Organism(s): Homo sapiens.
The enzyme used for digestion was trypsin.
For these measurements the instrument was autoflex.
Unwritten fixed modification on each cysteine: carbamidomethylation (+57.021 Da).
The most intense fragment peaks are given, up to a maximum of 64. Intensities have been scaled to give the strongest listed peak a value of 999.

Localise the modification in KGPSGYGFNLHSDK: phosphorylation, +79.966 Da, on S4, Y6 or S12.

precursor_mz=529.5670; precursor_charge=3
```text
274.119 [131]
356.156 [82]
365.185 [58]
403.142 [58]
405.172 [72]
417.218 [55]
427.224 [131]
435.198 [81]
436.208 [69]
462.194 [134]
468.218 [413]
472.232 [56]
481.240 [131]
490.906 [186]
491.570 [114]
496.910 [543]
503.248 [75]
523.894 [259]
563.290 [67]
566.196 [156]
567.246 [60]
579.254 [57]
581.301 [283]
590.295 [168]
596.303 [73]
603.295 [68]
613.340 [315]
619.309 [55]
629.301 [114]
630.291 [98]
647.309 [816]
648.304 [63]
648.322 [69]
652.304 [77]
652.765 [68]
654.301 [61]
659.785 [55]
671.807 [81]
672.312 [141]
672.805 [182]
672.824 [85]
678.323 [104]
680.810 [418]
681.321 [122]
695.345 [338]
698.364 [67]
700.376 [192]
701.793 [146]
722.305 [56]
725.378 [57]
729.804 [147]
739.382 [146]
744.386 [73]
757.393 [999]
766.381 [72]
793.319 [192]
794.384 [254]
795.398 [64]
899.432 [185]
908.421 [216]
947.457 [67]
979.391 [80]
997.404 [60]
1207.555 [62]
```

The modification sits at S12, so the peptide is KGPSGYGFNLHS[Phospho]DK. Take b7 at 647.309, b8 at 794.384 and b9 at 908.421: this evidence fits S12 and not Y6. ion(s): b7 at 647.309, b8 at 794.384 and b9 at 908.421 | fits: S12 | does not fit: S4.

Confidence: 0.99
Fragment assignments:
internal PSGY: 405.17
b5: 427.22
y7-NH3^2+: 462.19
y4-H3PO4: 468.22
p-H3PO4^3+: 496.91
p-NH3^3+: 523.89
y4: 566.20
y5-H3PO4: 581.30
b6: 590.30
b7-H2O: 629.30
b7-NH3: 630.29
b7: 647.31
y12-H3PO4^2+: 652.30
y11^2+: 652.77
b13-H3PO4^2+: 671.81
y13-H3PO4^2+: 680.81
y6-H3PO4: 695.35
y13^2+: 729.80
a8: 766.38
y6: 793.32
b8: 794.38
y8-H3PO4: 899.43
b9: 908.42
y8-H2O: 979.39
y8: 997.40